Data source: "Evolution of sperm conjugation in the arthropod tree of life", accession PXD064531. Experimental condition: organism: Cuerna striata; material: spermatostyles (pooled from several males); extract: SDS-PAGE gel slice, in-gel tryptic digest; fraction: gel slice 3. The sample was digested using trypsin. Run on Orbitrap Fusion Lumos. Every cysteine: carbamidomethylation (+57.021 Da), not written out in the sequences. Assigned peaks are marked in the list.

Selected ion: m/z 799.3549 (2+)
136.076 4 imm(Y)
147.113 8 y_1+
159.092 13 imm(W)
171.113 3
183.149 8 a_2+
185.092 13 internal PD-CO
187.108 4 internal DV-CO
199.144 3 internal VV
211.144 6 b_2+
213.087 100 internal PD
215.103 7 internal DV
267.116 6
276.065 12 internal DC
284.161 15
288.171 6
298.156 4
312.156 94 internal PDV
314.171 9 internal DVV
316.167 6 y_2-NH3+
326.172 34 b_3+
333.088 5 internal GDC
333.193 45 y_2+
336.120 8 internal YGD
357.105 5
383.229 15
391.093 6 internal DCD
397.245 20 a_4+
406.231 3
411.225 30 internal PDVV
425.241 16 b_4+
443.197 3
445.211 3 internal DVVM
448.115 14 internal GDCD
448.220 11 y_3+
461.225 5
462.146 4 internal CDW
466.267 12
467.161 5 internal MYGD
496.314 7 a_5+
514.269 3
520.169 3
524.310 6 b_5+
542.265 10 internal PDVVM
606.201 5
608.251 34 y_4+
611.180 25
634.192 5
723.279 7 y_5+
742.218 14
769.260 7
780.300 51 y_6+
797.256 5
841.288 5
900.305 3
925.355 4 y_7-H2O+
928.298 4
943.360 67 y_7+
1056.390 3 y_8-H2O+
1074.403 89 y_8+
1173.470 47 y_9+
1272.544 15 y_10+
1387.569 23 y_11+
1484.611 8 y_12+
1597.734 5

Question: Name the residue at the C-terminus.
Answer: It is lysine (K).

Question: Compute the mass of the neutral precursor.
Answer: 1596.695 Da [(m/z − 1.00728) × 2].

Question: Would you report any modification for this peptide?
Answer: No, nothing to report.

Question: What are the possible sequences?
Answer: IPDVVMYGDCDWK
Match probability: 0.99
Alternative assignments: none